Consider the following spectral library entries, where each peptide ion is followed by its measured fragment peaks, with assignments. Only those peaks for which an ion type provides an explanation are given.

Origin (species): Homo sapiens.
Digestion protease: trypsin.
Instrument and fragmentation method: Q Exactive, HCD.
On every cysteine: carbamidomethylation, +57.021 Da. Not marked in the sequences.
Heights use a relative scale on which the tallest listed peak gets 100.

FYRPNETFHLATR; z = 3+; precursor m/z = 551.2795
110.071 100 immonium H
112.087 5 immonium R-NH3
120.080 75 immonium F
136.075 39 immonium Y
158.092 6 y1-NH3+
175.118 20 y1+
212.100 4 int PN
223.155 9 int HL-CO
251.149 7 int HL
259.140 8 y2-NH3+
276.166 3 y2+
283.144 9 a2+
285.133 6 int FH
299.176 24 y5++
341.144 4 int PNE
347.202 27 y3+
404.191 4 b6++
460.286 46 y4+
467.237 8 b3+
545.610 5 prec-NH3+++
593.302 4 y10++
596.777 5 b9++
678.333 7 b5+
744.409 8 y6+
779.382 10 a6+
807.378 12 b6+
880.428 8 a7+
890.409 4 b7-H2O+
908.423 11 b7+
1027.489 18 a8+
1055.490 18 b8+
Chance of being right: 99%

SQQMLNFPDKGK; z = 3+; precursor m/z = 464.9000
120.080 67 immonium F
129.102 100 y1-H2O+
130.086 28 y1-NH3+
147.112 48 y1+
199.072 8 b2-NH3+
204.135 12 y2+
216.097 40 b2+
332.229 13 y3+
341.184 10 int PDK
459.234 19 prec-NH3+++
525.280 11 y9++
544.306 35 y5+
580.304 12 y10-H2O++
580.790 31 y10-NH3++
589.305 45 y10++
691.382 12 y6+
Chance of being right: 99%